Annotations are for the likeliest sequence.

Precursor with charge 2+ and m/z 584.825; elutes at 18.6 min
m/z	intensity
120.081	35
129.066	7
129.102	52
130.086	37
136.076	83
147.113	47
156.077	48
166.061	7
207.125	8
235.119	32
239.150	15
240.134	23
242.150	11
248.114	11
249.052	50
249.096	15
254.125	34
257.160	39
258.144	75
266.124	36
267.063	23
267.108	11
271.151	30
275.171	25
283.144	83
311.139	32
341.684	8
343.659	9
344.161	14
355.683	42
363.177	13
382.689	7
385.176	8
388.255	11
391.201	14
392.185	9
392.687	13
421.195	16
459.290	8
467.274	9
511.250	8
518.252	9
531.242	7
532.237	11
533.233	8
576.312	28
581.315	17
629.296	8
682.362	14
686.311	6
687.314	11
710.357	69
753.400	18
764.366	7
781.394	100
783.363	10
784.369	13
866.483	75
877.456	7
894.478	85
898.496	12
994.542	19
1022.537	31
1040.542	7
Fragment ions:
* 147.113 = y1 +K
* 275.171 = y2 +Q
* 388.255 = y3 +L
* 459.290 = y4 +A
* 898.496 = y8
* 271.151 = b2 +NR
* 467.274 = b4 +PV
* 581.315 = b5 +N
* 710.357 = b6 +E
* 355.683 = b6(2+)
* 781.394 = b7 +A
* 391.201 = b7(2+)
* 894.478 = b8 +L
* 1022.537 = b9 +Q
* 129.102 = y1-H2O
* 130.086 = y1-NH3
* 257.160 = y2-H2O
* 258.144 = y2-NH3
* 254.125 = b2-NH3
* 764.366 = b7-NH3
* 382.689 = b7-NH3(2+)
* 877.456 = b8-NH3
* 682.362 = a6
* 753.400 = a7
* 866.483 = a8
* 994.542 = a9
* 576.312 = prec-NH3(2+)
* 242.150 = internal LQ
* 511.250 = internal PVNEA
Top candidate: NRPVNEALQK, confident, 99%
PTMs: none
Molecular formula: C49H85N17O16
Intensity explained: 57%
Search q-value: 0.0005
Source protein: 3-hydroxyacyl-CoA dehydrogenase (GCM10007049_11080, A0A918PRJ7)
Species: Echinicola pacifica
Neutral mass: 1167.635 Da

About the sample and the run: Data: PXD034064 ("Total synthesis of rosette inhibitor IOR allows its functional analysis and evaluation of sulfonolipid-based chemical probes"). Photoaffinity probe (7.5 µM) labelling with UV crosslinking, then click chemistry to biotin-TAMRA. Streptavidin enrichment with on-bead trypsin/Lys-C digestion, or in-gel digestion. Nano-LC on a 50 cm C18 column, DDA on Q Exactive Plus/HF. Proteins were proteolysed with trypsin.